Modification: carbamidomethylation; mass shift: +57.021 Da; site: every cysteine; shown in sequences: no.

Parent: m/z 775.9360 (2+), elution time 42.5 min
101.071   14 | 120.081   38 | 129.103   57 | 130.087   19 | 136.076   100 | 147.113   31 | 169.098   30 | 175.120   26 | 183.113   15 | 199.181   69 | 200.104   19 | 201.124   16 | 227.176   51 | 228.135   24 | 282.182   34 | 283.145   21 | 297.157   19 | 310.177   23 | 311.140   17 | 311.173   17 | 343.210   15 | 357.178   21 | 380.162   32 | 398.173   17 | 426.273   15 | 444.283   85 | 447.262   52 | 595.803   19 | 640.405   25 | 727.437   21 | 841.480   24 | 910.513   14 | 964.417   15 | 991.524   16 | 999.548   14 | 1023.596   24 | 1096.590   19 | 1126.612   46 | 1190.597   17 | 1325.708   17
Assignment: AGSVNVLELHGSVLR
Conf.: about even
Precursor neutral mass: 1549.857 Da
Peak identities: 175.120: y(1), 910.513: y(8), 1023.596: y(9), 297.157: b(4)-H2O, 101.071: a(2)

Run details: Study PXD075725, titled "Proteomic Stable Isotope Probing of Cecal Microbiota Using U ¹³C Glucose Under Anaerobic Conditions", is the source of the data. The peptides result from digestion with trypsin. Spectra from Orbitrap Fusion Lumos, fragmentation method HCD.